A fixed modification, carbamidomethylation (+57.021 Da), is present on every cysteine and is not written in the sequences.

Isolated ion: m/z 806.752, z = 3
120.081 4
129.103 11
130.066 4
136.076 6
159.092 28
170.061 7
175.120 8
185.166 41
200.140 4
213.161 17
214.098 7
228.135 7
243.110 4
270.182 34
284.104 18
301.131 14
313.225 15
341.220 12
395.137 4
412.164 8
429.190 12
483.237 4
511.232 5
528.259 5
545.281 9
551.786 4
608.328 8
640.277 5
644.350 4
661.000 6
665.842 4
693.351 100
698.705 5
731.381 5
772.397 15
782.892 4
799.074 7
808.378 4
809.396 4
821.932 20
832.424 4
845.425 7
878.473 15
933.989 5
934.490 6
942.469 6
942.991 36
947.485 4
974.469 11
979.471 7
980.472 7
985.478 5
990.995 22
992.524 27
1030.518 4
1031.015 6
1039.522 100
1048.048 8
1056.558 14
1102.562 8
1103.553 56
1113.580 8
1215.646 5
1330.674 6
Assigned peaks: none
Suggested sequence: none found
Measured neutral mass: 2417.234 Da

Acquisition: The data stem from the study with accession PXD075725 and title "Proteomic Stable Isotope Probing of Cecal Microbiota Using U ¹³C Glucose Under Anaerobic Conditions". Sample details: organism: mouse cecal microbiota; treatment: 100% U-13C glucose labelling; medium: deoxygenated M9 medium with 0.3 g/L sodium thioglycolate; setting: anaerobic incubation. Cleavage enzyme: trypsin. Fragment spectra were generated by HCD and measured on Orbitrap Fusion Lumos.